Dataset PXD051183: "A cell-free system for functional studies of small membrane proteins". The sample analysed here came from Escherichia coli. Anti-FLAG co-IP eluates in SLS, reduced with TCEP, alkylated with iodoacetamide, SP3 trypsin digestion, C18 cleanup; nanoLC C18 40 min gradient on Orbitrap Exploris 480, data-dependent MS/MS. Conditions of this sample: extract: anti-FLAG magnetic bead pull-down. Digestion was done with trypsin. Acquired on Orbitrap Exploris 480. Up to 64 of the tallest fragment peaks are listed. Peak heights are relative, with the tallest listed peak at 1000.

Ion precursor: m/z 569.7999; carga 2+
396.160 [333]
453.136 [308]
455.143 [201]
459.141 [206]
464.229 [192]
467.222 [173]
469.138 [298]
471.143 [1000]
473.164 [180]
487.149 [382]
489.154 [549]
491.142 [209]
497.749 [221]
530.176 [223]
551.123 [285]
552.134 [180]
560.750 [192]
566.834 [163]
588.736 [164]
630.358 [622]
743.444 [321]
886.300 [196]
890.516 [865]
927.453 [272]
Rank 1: TM(+15.99)FIGGLQGAK [90%]
Formula: C50H83N13O15S
Error: +0.0 ppm
Explained intensity: 28%
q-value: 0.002
From protein: Uncharacterized protein YbjX (ybjX, P75829)
Protein's organism: Escherichia coli
Residues whose order the peaks leave open: T1-M2, G5-K11
Peak labels: b_3 396.160 | y_7 630.358 | y_8 743.444 | y_9 890.516